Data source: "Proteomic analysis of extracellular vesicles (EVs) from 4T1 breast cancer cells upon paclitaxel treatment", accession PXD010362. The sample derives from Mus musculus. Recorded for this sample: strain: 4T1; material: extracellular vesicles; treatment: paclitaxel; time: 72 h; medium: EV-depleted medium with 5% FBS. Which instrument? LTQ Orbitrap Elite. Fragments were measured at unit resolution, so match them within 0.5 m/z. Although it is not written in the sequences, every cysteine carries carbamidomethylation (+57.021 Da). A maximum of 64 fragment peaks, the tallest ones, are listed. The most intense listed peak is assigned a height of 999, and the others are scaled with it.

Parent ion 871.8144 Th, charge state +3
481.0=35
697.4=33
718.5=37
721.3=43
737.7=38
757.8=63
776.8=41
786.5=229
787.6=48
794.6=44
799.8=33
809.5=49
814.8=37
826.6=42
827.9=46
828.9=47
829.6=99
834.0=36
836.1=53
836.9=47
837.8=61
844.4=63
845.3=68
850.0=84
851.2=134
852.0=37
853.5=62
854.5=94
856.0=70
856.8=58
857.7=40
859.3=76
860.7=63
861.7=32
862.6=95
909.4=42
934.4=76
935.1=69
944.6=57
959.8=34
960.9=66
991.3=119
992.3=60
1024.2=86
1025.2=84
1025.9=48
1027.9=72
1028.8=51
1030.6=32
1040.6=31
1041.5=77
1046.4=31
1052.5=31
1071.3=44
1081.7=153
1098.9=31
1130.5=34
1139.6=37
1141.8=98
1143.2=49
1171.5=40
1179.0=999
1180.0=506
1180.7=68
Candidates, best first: no peptide assigned